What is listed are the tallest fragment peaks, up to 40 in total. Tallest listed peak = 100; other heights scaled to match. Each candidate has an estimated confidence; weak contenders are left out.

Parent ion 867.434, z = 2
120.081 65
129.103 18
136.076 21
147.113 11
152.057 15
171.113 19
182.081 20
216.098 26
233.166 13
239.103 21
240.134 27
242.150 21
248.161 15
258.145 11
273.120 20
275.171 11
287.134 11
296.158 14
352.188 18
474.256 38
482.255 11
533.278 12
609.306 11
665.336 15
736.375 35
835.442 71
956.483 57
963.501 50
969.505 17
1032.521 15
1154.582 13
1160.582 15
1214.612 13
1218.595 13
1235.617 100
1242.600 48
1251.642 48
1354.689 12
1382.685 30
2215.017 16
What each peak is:
y1: 182.081
y2: 239.103
y3: 352.188
b3: 287.134
b6: 665.336
b7: 736.375
b8: 835.442
b9: 963.501
b9++: 482.255
b12: 1235.617
b13: 1382.685
b10-H2O: 1032.521
b11-H2O: 1160.582
b12-NH3: 1218.595
b12-H2O++: 609.306
a13: 1354.689
int(AV): 171.113
int(QS): 216.098
int(QL): 242.150
int(SQG): 273.120
imm(F): 120.081
imm(Y): 136.076
Match: SAQLQHAVQSQGFIGY 99%
Source protein: Protein transport protein Sec31A (Sec31a, Q3UPL0) | Position in protein: 441-456 | Species: Mus musculus

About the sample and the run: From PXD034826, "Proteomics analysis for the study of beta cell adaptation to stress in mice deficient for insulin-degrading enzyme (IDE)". Material from Mus musculus was analysed. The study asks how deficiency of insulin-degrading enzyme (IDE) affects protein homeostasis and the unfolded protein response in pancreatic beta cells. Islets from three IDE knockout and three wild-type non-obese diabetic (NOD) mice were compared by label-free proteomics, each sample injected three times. Sample details: strain: NOD; material: pancreatic islets. Cleaved with trypsin. The spectra were recorded on timsTOF. Fragment m/z values are singly charged equivalents where a charge could be assigned, and as recorded otherwise.